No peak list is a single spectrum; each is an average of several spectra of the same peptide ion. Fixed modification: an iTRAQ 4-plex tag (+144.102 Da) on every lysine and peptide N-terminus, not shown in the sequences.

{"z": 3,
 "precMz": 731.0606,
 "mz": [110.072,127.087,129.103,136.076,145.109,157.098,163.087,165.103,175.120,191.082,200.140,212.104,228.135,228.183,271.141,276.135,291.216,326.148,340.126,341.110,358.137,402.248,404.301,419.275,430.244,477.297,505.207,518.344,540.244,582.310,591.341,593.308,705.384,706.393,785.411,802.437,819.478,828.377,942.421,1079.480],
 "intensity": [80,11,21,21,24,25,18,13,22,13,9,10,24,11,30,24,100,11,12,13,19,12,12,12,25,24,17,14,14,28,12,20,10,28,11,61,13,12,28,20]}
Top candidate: LGDYLLVGMHSDEVVQK [fairly high, 90%]
Modifications: only the fixed ones
Fragment assignments: 110.072: imm(H); 136.076: imm(Y); 145.109: intact tag; 291.216: y1; 340.126: int. HSD; 402.248: a3; 419.275: y2; 430.244: b3; 518.344: y3; 593.308: b4; 706.393: b5; 819.478: b6

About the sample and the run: Organism: Plasmodium falciparum. For these spectra the fragmentation method was HCD.